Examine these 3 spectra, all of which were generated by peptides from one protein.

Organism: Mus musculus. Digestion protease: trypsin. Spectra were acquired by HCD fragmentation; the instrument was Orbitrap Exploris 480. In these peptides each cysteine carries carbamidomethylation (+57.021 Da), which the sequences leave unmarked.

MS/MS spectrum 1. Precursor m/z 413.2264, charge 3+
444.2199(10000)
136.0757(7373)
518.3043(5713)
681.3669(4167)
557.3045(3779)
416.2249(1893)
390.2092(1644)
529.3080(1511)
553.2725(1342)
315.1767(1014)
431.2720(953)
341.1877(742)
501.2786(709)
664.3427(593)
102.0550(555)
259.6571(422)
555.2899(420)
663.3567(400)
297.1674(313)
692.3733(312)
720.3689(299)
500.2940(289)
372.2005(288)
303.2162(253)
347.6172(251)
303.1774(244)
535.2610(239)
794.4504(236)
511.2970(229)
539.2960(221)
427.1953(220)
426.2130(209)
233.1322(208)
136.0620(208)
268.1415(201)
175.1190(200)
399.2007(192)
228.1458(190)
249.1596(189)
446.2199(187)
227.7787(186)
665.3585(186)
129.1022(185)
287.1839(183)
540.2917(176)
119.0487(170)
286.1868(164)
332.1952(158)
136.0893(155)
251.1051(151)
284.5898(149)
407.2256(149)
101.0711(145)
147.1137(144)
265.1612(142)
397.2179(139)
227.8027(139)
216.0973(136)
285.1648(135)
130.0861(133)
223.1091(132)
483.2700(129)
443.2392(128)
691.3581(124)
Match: RASEIYSQRK, probability 99%
Fragment assignments:
444.2199(10000) [b4]
136.0757(7373) [immonium Y]
518.3043(5713) [y4]
681.3669(4167) [y5]
557.3045(3779) [b5]
416.2249(1893) [a4]
390.2092(1644) [unknown]
529.3080(1511) [a5]
553.2725(1342) [unknown]
315.1767(1014) [b3]
431.2720(953) [y3]
341.1877(742) [y5^2]
501.2786(709) [y4-NH3]
664.3427(593) [y5-NH3]
102.0550(555) [immonium E]
259.6571(422) [y4^2]
555.2899(420) [unknown]
663.3567(400) [y5-H2O]
297.1674(313) [b3-H2O]
692.3733(312) [a6]
720.3689(299) [b6]
500.2940(289) [y4-H2O]
372.2005(288) [internal-SQR]
303.2162(253) [y2]
347.6172(251) [unknown]
303.1774(244) [unknown]
535.2610(239) [internal-YSQR]
794.4504(236) [y6]
511.2970(229) [unknown]
539.2960(221) [b5-H2O]
427.1953(220) [b4-NH3]
426.2130(209) [b4-H2O]
233.1322(208) [unknown]
136.0620(208) [unknown]
268.1415(201) [unknown]
175.1190(200) [unknown]
399.2007(192) [unknown]
228.1458(190) [b2]
249.1596(189) [unknown]
446.2199(187) [unknown]
227.7787(186) [unknown]
665.3585(186) [unknown]
129.1022(185) [y1-H2O]
287.1839(183) [a3]
540.2917(176) [unknown]
119.0487(170) [unknown]
286.1868(164) [y2-NH3]
332.1952(158) [unknown]
136.0893(155) [unknown]
251.1051(151) [internal-YS]
284.5898(149) [unknown]
407.2256(149) [precursor-H2O^3]
101.0711(145) [immonium Q]
147.1137(144) [y1]
265.1612(142) [unknown]
397.2179(139) [unknown]
227.8027(139) [unknown]
216.0973(136) [internal-SQ]
285.1648(135) [internal-QR]
130.0861(133) [y1-NH3]
223.1091(132) [internal-YS-CO]
483.2700(129) [unknown]
443.2392(128) [unknown]
691.3581(124) [unknown]

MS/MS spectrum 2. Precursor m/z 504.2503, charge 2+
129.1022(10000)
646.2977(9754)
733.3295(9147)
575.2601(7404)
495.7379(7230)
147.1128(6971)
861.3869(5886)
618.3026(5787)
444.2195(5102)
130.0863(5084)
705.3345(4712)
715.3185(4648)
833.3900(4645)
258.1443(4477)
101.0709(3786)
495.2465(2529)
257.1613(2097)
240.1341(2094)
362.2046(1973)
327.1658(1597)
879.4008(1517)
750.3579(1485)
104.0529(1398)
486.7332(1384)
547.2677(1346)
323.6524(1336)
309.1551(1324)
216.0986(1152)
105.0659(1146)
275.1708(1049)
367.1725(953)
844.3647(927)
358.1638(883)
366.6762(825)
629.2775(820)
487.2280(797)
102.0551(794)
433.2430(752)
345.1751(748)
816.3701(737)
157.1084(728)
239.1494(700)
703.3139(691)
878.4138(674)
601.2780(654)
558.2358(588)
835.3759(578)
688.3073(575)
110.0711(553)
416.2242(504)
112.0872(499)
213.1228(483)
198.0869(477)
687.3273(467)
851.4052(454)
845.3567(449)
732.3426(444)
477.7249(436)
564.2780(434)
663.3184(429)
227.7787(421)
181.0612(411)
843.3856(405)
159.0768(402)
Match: RASEMASQK, probability 99%
Fragment assignments:
129.1022(10000) [y1-H2O]
646.2977(9754) [b6]
733.3295(9147) [b7]
575.2601(7404) [b5]
495.7379(7230) [precursor-NH3^2]
147.1128(6971) [y1]
861.3869(5886) [b8]
618.3026(5787) [a6]
444.2195(5102) [b4]
130.0863(5084) [y1-NH3]
705.3345(4712) [a7]
715.3185(4648) [b7-H2O]
833.3900(4645) [y8-H2O]
258.1443(4477) [y2-NH3]
101.0709(3786) [immonium Q]
495.2465(2529) [precursor-H2O^2]
257.1613(2097) [y2-H2O]
240.1341(2094) [unknown]
362.2046(1973) [y3]
327.1658(1597) [unknown]
879.4008(1517) [unknown]
750.3579(1485) [unknown]
104.0529(1398) [immonium M]
486.7332(1384) [unknown]
547.2677(1346) [a5]
323.6524(1336) [b6^2]
309.1551(1324) [unknown]
216.0986(1152) [internal-SQ]
105.0659(1146) [unknown]
275.1708(1049) [y2]
367.1725(953) [b7^2]
844.3647(927) [b8-NH3]
358.1638(883) [b7-H2O^2]
366.6762(825) [unknown]
629.2775(820) [unknown]
487.2280(797) [unknown]
102.0551(794) [immonium E]
433.2430(752) [y4]
345.1751(748) [y3-NH3]
816.3701(737) [unknown]
157.1084(728) [unknown]
239.1494(700) [unknown]
703.3139(691) [unknown]
878.4138(674) [unknown]
601.2780(654) [unknown]
558.2358(588) [b5-NH3]
835.3759(578) [unknown]
688.3073(575) [unknown]
110.0711(553) [unknown]
416.2242(504) [a4]
112.0872(499) [immonium R-NH3]
213.1228(483) [unknown]
198.0869(477) [internal-SQ-H2O]
687.3273(467) [unknown]
851.4052(454) [unknown]
845.3567(449) [unknown]
732.3426(444) [unknown]
477.7249(436) [unknown]
564.2780(434) [y5]
663.3184(429) [unknown]
227.7787(421) [unknown]
181.0612(411) [unknown]
843.3856(405) [b8-H2O]
159.0768(402) [internal-AS]

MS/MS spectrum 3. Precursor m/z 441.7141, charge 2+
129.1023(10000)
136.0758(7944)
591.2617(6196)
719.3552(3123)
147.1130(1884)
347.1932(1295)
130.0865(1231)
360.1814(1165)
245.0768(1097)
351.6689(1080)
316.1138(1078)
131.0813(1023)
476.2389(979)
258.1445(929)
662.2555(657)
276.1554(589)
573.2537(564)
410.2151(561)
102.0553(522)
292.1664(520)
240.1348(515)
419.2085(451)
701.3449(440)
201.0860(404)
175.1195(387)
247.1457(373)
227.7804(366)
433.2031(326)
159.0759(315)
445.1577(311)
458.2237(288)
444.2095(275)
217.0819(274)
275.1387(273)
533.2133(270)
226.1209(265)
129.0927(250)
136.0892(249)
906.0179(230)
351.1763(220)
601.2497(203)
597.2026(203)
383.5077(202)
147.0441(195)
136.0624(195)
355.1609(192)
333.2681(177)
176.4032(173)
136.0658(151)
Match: YKDEAEK, probability 98%
Fragment assignments:
129.1023(10000) [y1-H2O]
136.0758(7944) [immonium Y]
591.2617(6196) [y5]
719.3552(3123) [y6]
147.1130(1884) [y1]
347.1932(1295) [y3]
130.0865(1231) [y1-NH3]
360.1814(1165) [y6^2]
245.0768(1097) [internal-DE]
351.6689(1080) [y6-NH3^2]
316.1138(1078) [internal-DEA]
131.0813(1023) [unknown]
476.2389(979) [y4]
258.1445(929) [y2-H2O]
662.2555(657) [unknown]
276.1554(589) [y2]
573.2537(564) [y5-H2O]
410.2151(561) [unknown]
102.0553(522) [immonium E]
292.1664(520) [b2]
240.1348(515) [unknown]
419.2085(451) [unknown]
701.3449(440) [y6-H2O]
201.0860(404) [internal-EA]
175.1195(387) [unknown]
247.1457(373) [unknown]
227.7804(366) [unknown]
433.2031(326) [precursor-NH3^2]
159.0759(315) [unknown]
445.1577(311) [internal-DEAE]
458.2237(288) [y4-H2O]
444.2095(275) [internal-KDEA]
217.0819(274) [internal-DE-CO]
275.1387(273) [b2-NH3]
533.2133(270) [unknown]
226.1209(265) [unknown]
129.0927(250) [unknown]
136.0892(249) [unknown]
906.0179(230) [unknown]
351.1763(220) [y6-H2O^2]
601.2497(203) [unknown]
597.2026(203) [unknown]
383.5077(202) [unknown]
147.0441(195) [unknown]
136.0624(195) [unknown]
355.1609(192) [unknown]
333.2681(177) [unknown]
176.4032(173) [unknown]
136.0658(151) [unknown]

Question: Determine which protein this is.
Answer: Nebulette (Nebl, B7ZCI2).

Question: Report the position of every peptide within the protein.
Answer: RASEMASQK (513-521), RASEIYSQRK (550-559), YKDEAEK (560-566).

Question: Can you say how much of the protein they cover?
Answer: The coverage comes to 26 of 1014 residues, or 3%.